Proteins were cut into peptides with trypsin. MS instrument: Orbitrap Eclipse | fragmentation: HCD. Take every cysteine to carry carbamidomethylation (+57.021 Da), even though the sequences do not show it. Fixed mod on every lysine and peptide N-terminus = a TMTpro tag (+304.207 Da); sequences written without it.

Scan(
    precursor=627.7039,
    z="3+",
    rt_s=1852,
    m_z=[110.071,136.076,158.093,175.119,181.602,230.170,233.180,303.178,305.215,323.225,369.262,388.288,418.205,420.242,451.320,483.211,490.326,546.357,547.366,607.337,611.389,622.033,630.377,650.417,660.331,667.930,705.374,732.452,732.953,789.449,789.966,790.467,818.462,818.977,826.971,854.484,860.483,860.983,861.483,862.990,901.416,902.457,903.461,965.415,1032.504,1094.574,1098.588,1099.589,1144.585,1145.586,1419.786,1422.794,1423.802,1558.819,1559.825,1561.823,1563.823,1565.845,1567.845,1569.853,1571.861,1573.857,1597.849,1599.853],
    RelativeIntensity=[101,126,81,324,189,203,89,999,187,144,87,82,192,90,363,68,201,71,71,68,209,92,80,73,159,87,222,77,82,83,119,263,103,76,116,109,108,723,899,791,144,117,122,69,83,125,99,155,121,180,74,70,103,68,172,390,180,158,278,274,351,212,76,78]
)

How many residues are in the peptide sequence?
The peptide has 11 residues.

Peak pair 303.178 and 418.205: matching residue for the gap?
The gap is 115.027, which matches aspartate (D), residue mass 115.027.

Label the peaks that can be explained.
y1-NH3 = 158.093, y1 = 175.119, y3 = 303.178, intact tag = 305.215, b1++ = 369.262, y4 = 418.205, b3++ = 490.326, b5++ = 611.389, p-NH3+++ = 622.033, y6 = 660.331, b6++ = 667.930, b7++ = 732.452, b7++ isotope = 732.953, b8++ = 789.966, y8 = 902.457, y8 isotope = 903.461, y10 = 1144.585

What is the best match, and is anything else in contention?
KLELELEDGAR, 99%

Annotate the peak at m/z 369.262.
The signal at m/z 369.262 corresponds to b1++, namely the first residue (K), charge 2+.

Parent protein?
ATP synthase subunit C lysine N-methyltransferase (Atpsckmt, Q9D1Z3), residues 167 to 177.

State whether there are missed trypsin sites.
Yes: after K1 (1 in all).